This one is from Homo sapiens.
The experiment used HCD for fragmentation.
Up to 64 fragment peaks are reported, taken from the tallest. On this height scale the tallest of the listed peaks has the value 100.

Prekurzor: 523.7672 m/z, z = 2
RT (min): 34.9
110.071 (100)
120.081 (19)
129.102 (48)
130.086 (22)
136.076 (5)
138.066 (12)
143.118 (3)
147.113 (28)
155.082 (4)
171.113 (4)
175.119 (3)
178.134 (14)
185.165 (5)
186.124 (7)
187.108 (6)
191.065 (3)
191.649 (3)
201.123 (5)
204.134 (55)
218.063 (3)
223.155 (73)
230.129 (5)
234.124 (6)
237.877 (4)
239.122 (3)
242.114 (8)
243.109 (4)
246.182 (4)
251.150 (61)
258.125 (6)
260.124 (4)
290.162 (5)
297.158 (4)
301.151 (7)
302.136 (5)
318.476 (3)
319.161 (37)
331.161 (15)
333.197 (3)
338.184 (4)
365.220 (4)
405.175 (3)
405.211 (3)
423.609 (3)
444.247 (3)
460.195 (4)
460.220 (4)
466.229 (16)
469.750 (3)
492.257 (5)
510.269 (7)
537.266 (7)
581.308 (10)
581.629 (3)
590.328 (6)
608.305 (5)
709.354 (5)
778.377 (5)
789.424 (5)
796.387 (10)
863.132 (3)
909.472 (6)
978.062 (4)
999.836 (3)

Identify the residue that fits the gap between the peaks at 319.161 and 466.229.
The observed gap, 147.068, agrees with the residue mass of phenylalanine (F), 147.068.

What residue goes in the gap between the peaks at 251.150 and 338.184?
Peak-to-peak difference 87.034; matches serine (S), residue mass 87.032.

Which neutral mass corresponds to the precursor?
1045.520 Da. Working: subtract the proton mass 1.00728 from the m/z, then multiply by 2.

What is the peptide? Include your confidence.
HLSTAAFN(+0.98)GK
Confidence in the match: confident

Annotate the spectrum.
110.071 H immonium, 120.081 F immonium, 129.102 y1-H2O, 130.086 y1-NH3, 147.113 y1, 186.124 y2-H2O, 187.108 y2-NH3, 201.123 int(LS), 204.134 y2, 223.155 a2, 242.114 int(STA-H2O), 251.150 b2, 260.124 int(STA), 301.151 y3-H2O, 302.136 y3-NH3, 319.161 y3, 331.161 int(STAA), 338.184 b3, 405.175 int(AAFN(+0.98)), 466.229 y4, 492.257 b5-H2O, 510.269 b5, 537.266 y5, 581.308 b6, 608.305 y6, 709.354 y7, 778.377 y8-H2O, 796.387 y8, 909.472 y9

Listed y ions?
y1, y2, y3, y4, y5, y6, y7, y8 and y9.